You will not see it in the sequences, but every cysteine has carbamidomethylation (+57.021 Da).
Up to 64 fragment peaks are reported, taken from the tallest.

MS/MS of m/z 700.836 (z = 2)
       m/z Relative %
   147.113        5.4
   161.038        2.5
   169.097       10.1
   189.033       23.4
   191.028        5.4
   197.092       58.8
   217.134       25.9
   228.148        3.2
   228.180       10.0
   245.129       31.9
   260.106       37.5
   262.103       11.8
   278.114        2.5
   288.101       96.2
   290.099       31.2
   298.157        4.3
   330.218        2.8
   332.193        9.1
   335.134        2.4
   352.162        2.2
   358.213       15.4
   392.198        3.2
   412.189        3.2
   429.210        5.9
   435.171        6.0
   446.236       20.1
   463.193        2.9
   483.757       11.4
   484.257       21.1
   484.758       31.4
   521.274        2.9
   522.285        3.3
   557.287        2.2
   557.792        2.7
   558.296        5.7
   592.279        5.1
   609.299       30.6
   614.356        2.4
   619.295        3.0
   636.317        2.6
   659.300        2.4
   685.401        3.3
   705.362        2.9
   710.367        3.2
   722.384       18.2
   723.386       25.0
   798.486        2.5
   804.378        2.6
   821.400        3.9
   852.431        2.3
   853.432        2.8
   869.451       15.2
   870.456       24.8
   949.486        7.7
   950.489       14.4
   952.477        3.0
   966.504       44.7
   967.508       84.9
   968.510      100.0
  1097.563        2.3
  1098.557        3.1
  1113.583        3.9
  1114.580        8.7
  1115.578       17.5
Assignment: (+27.99)-CVFPFIYNGQK 90%
Modified residues: formylation on the N-terminus
Monoisotopic mass: 1399.6595 Da
Intensity explained: 40%
Cleavages seen: 9 of 10
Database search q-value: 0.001
Precursor neutral mass: 1399.657 Da
Order not shown by the fragments: G9-Q10
Peaks accounted for: 147.113 y1; 332.193 y3; 446.236 y4; 609.299 y5; 722.384 y6; 869.451 y7; 966.504 y8; 483.757 y8(2+); 1113.583 y9; 557.287 y9(2+); 189.033 b1; 288.101 b2; 435.171 b3; 429.210 y4-NH3; 592.279 y5-NH3; 705.362 y6-NH3; 852.431 y7-NH3; 949.486 y8-NH3; 161.038 a1; 260.106 a2; 335.134 int YNG; 358.213 int PFI; 392.198 int FPF; 463.193 int YNGQ; 521.274 int PFIY; 557.792 y9(2+) M+1

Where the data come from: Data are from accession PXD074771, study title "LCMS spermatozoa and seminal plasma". Sample: Equus caballus. Sample conditions: material: spermatozoa (semen pellet). For digestion, trypsin was used. The instrument in this experiment was Q Exactive HF; ions were fragmented by HCD.